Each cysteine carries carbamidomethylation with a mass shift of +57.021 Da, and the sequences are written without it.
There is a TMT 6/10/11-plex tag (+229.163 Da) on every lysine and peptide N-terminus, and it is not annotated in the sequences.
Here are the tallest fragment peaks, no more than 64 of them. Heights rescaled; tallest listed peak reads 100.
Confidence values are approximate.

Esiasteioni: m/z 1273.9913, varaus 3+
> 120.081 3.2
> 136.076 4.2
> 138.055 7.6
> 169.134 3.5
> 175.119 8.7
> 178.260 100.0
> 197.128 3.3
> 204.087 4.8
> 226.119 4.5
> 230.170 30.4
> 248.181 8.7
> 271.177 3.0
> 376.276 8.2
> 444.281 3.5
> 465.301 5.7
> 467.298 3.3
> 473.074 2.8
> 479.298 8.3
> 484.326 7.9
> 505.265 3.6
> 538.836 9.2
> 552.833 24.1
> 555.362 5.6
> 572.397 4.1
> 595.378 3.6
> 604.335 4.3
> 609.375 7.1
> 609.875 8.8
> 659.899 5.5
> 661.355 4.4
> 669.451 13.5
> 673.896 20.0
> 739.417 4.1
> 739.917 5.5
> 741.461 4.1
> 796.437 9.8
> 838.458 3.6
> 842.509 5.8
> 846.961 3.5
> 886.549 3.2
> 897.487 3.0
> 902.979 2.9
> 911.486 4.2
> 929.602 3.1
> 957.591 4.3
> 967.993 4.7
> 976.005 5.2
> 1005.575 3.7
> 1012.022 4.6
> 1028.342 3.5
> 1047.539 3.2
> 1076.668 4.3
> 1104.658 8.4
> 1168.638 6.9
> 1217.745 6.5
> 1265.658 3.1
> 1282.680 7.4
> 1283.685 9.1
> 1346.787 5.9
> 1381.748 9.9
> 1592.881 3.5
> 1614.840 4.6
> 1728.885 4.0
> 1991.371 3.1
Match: GKNQAFIEMNTEEAANTMVNYYTSVAPVLR, 0.99
Modifications: only the fixed ones; Elemental formula: C162[13C]8H269N41[15N]2O52S2; Error: +3.8 ppm; Cleavages seen: 19 of 29; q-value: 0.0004; Neutral mass: 3818.952 Da; Order taken from the database: G1-Q4, A14-M18, S24-V25, P27-L29
Fragment matches: 175.119 [y1], 484.326 [y4], 555.362 [y5], 741.461 [y7], 842.509 [y8], 1005.575 [y9], 1168.638 [y10], 1282.680 [y11], 1381.748 [y12], 886.549 [b4], 957.591 [b5], 479.298 [b5^2], 1104.658 [b6], 552.833 [b6^2], 1217.745 [b7], 609.375 [b7^2], 1346.787 [b8], 673.896 [b8^2], 739.417 [b9^2], 796.437 [b10^2], 846.961 [b11^2], 911.486 [b12^2], 976.005 [b13^2], 271.177 [y2-17], 467.298 [y4-17], 1265.658 [y11-17], 902.979 [b12-17^2], 1076.668 [a6], 169.134 [internal-PV-28], 197.128 [internal-PV], 120.081 [imm F], 136.076 [imm Y], 230.170 [tag ion], 609.875 [b7^2 13C], 739.917 [b9^2 13C], 1283.685 [y11 13C]

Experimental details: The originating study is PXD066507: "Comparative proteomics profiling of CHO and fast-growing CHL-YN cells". The biological source of the sample is Cricetulus griseus. Recorded for this sample: tmt channels: CHO-K1-IgG cells, CHL-YN-IgG cells, lung tissue (triplicates); fraction: 24. Protease used: trypsin. Instrument = Orbitrap Fusion Lumos; fragmentation = HCD.